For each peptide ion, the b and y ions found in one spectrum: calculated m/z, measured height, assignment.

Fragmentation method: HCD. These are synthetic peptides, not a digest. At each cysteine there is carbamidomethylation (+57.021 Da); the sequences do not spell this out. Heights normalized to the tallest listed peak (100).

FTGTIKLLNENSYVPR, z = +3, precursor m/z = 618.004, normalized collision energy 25
1204.632: 3 [y10]; 1117.625: 3 [b10];
1091.548: 2 [y9]; 988.583: 3 [b9];
978.464: 5 [y8]; 874.540: 5 [b8];
864.421: 5 [y7]; 852.968: 25 [y15^2+];
802.444: 100 [y14^2+]; 773.933: 5 [y13^2+];
761.456: 2 [b7]; 735.378: 14 [y6];
723.409: 11 [y12^2+]; 666.867: 10 [y11^2+];
659.854: 6 [b12^2+]; 621.336: 21 [y5];
616.338: 4 [b11^2+]; 559.316: 5 [b10^2+];
534.303: 19 [y4]; 520.277: 2 [b5];
494.795: 2 [b9^2+]; 489.736: 3 [y8^2+];
407.193: 3 [b4]; 371.240: 11 [y3];
368.193: 3 [y6^2+]; 272.172: 19 [y2];
249.123: 38 [b2]; 175.119: 3 [y1]

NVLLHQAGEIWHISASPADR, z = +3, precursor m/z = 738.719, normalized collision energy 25
1261.669: 24 [b11]; 1139.559: 2 [y10];
1075.589: 19 [b10]; 1020.518: 14 [b19^2+];
1001.019: 40 [y18^2+]; 962.505: 12 [b9];
953.480: 19 [y9]; 944.477: 43 [y17^2+];
887.935: 100 [y16^2+]; 878.960: 7 [b16^2+];
835.444: 10 [b15^2+]; 819.405: 33 [y15^2+];
816.421: 57 [y8]; 799.926: 17 [b14^2+];
776.441: 10 [b7]; 756.410: 69 [b13^2+];
755.376: 26 [y14^2+]; 719.857: 14 [y13^2+];
705.404: 14 [b6]; 703.337: 98 [y7];
699.867: 90 [b12^2+]; 691.347: 7 [y12^2+];
631.338: 2 [b11^2+]; 626.825: 14 [y11^2+];
616.305: 17 [y6]; 577.346: 14 [b5];
570.283: 14 [y10^2+]; 545.268: 12 [y5];
477.244: 29 [y9^2+]; 458.236: 10 [y4];
440.287: 14 [b4]; 327.203: 40 [b3];
214.119: 31 [b2]; 175.119: 19 [y1]

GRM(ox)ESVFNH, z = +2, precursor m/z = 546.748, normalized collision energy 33
937.420: 34 [b8]; 823.377: 21 [b7];
676.308: 19 [b6]; 603.289: 3 [y5];
577.240: 5 [b5]; 516.257: 3 [y4];
490.208: 4 [b4]; 469.213: 2 [b8^2+];
417.188: 9 [y3]; 338.658: 2 [b6^2+];
289.124: 2 [b5^2+]; 270.120: 23 [y2];
214.130: 3 [b2]; 156.077: 100 [y1]

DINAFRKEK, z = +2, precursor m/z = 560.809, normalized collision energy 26
974.505: 19 [b8]; 892.500: 48 [y7];
845.463: 18 [b7]; 778.457: 23 [y6];
717.368: 5 [b6]; 707.420: 20 [y5];
503.296: 100 [y8^2+]; 487.756: 32 [b8^2+];
446.754: 83 [y7^2+]; 414.198: 12 [b4];
404.250: 6 [y3]; 389.732: 2 [y6^2+];
343.161: 19 [b3]; 276.155: 12 [y2];
229.118: 29 [b2]; 147.113: 28 [y1]

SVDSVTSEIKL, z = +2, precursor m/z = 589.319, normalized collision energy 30
991.531: 100 [y9]; 876.504: 23 [y8];
789.472: 10 [y7]; 690.403: 41 [y6];
589.356: 41 [y5]; 502.324: 3 [y4];
488.235: 3 [b5]; 389.167: 9 [b4];
373.281: 9 [y3]; 302.135: 21 [b3];
260.197: 30 [y2]; 187.108: 56 [b2];
132.102: 9 [y1]

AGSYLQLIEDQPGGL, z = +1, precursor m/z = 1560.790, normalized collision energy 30
1090.542: 12 [b10]; 975.515: 11 [b9];
941.494: 6 [y9]; 846.472: 27 [b8];
733.388: 97 [b7]; 620.304: 67 [b6];
492.245: 52 [b5]; 471.256: 15 [y5];
379.161: 19 [b4]; 343.198: 100 [y4];
246.145: 8 [y3]; 216.098: 3 [b3];
129.066: 4 [b2]

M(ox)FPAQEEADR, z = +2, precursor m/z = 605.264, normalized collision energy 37
1062.485: 4 [y9]; 915.417: 100 [y8];
818.364: 31 [y7]; 747.327: 20 [y6];
619.268: 14 [y5]; 490.226: 13 [y4];
458.212: 8 [y8^2+]; 392.164: 3 [b3];
361.183: 11 [y3]; 295.111: 6 [b2];
290.146: 3 [y2]; 175.119: 31 [y1]

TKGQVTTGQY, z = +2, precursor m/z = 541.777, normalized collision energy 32
901.474: 35 [b9]; 773.415: 24 [b8];
716.394: 26 [b7]; 668.325: 4 [y6];
615.346: 23 [b6]; 569.257: 6 [y5];
514.298: 41 [b5]; 468.209: 6 [y4];
451.241: 5 [b9^2+]; 415.230: 20 [b4];
387.211: 4 [b8^2+]; 367.161: 7 [y3];
310.140: 9 [y2]; 308.177: 2 [b6^2+];
287.171: 3 [b3]; 230.150: 18 [b2];
182.081: 100 [y1]

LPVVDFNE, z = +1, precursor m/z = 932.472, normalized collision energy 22
819.388: 34 [y7]; 785.419: 68 [b7];
722.336: 5 [y6]; 671.376: 100 [b6];
623.267: 53 [y5]; 524.308: 83 [b5];
524.199: 13 [y4]; 409.281: 69 [b4];
409.172: 11 [y3]; 310.213: 25 [b3];
262.103: 9 [y2]; 211.144: 8 [b2]

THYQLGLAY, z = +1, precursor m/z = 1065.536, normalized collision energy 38
700.341: 4 [b6]; 643.320: 2 [b5];
530.236: 15 [b4]; 402.177: 65 [b3];
253.118: 2 [y2]; 239.114: 100 [b2];
182.081: 2 [y1]

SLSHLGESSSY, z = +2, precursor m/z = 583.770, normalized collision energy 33
985.458: 9 [b10]; 966.416: 7 [y9];
898.427: 11 [b9]; 811.394: 20 [b8];
742.325: 1 [y7]; 724.362: 36 [b7];
595.320: 13 [b6]; 538.298: 36 [b5];
425.214: 27 [b4]; 406.201: 1 [b8^2+];
362.685: 3 [b7^2+]; 356.145: 2 [y3];
288.155: 1 [b3]; 269.113: 57 [y2];
201.123: 8 [b2]; 182.081: 100 [y1]

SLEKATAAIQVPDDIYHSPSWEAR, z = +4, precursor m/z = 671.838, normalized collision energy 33
1572.708: 5 [y13]; 1475.655: 2 [y12];
1360.628: 2 [y11]; 1245.601: 4 [y10];
1132.517: 29 [y9]; 1112.631: 1 [b11];
1013.563: 13 [b10]; 969.454: 42 [y8];
885.504: 26 [b9]; 866.438: 1 [y23^3+];
836.392: 19 [y14^2+]; 832.395: 60 [y7];
786.857: 100 [y13^2+]; 772.420: 89 [b8];
745.363: 57 [y6]; 738.331: 10 [y12^2+];
719.352: 1 [y19^3+]; 701.383: 17 [b7];
680.818: 12 [y11^2+]; 648.310: 6 [y5];
630.346: 6 [b6]; 623.304: 6 [y10^2+];
566.762: 5 [y9^2+]; 561.278: 3 [y4];
556.819: 1 [b11^2+]; 529.298: 8 [b5];
524.907: 9 [y13^3+]; 507.285: 2 [b10^2+];
485.230: 9 [y8^2+]; 458.261: 3 [b4];
443.256: 17 [b9^2+]; 416.701: 1 [y7^2+];
386.714: 9 [b8^2+]; 375.199: 4 [y3];
373.185: 4 [y6^2+]; 351.195: 2 [b7^2+];
330.166: 3 [b3]; 246.156: 26 [y2];
201.123: 10 [b2]; 175.119: 11 [y1]

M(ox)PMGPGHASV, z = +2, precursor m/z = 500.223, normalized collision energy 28
882.360: 3 [b9]; 852.403: 38 [y9];
795.328: 10 [b8]; 755.350: 49 [y8];
724.291: 20 [b7]; 624.310: 96 [y7];
587.232: 11 [b6]; 567.289: 36 [y6];
470.236: 6 [y5]; 441.683: 56 [b9^2+];
426.705: 36 [y9^2+]; 413.214: 10 [y4];
398.167: 63 [b8^2+]; 378.179: 4 [y8^2+];
376.136: 44 [b3]; 362.649: 100 [b7^2+];
312.659: 2 [y7^2+]; 284.148: 3 [y6^2+];
276.155: 12 [y3]; 245.095: 39 [b2];
205.118: 31 [y2]; 118.086: 10 [y1]